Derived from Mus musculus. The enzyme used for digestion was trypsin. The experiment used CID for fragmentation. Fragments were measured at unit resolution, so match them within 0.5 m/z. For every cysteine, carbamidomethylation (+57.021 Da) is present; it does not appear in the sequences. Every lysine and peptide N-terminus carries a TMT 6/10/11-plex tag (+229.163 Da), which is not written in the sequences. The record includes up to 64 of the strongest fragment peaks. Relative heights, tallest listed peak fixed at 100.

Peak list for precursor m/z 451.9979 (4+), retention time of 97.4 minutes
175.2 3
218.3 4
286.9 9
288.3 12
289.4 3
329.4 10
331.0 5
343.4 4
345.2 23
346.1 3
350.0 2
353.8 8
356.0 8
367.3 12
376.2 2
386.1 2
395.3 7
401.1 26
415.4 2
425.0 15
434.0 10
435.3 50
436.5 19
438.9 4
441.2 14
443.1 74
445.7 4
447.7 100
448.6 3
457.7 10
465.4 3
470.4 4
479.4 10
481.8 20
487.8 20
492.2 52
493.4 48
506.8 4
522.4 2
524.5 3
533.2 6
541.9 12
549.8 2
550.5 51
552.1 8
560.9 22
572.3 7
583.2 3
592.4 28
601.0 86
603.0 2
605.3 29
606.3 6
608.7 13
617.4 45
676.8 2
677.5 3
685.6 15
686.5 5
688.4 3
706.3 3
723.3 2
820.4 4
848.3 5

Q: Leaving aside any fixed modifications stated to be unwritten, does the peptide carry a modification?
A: No, none to report.

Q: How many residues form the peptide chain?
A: The peptide has 12 residues.

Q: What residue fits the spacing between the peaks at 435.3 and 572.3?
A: The match is histidine (H): gap 137.0, residue mass 137.1.

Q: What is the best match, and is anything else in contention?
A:
  DFLTNHYLHFLR	very strong

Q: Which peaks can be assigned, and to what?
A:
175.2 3 y1
218.3 4 ?
286.9 9 y4(2+)
288.3 12 y2
289.4 3 ?
329.4 10 y7(3+)
331.0 5 ?
343.4 4 ?
345.2 23 b1
346.1 3 ?
350.0 2 ?
353.8 8 ?
356.0 8 ?
367.3 12 y8(3+)
376.2 2 ?
386.1 2 ?
395.3 7 ?
401.1 26 y9(3+)
415.4 2 ?
425.0 15 y6(2+)
434.0 10 ?
435.3 50 y3
436.5 19 ?
438.9 4 ?
441.2 14 ?
443.1 74 ?
445.7 4 ?
447.7 100 precursor-18(4+)
448.6 3 ?
457.7 10 b9(3+)
465.4 3 ?
470.4 4 ?
479.4 10 b6(2+)
481.8 20 ?
487.8 20 y11(3+)
492.2 52 b2
493.4 48 ?
506.8 4 ?
522.4 2 ?
524.5 3 ?
533.2 6 ?
541.9 12 ?
549.8 2 ?
550.5 51 y8(2+)
552.1 8 ?
560.9 22 b7(2+)
572.3 7 y4
583.2 3 ?
592.4 28 ?
601.0 86 y9(2+)
603.0 2 ?
605.3 29 b3
606.3 6 b3 isotope
608.7 13 ?
617.4 45 b8(2+)
676.8 2 ?
677.5 3 ?
685.6 15 ?
686.5 5 ?
688.4 3 b4-18
706.3 3 b4
723.3 2 ?
820.4 4 b5
848.3 5 ?

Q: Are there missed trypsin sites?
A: The peptide contains none.

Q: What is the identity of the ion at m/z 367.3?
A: m/z 367.3 corresponds to y8(3+), i.e. the last 8 residues (NHYLHFLR), charge 3+.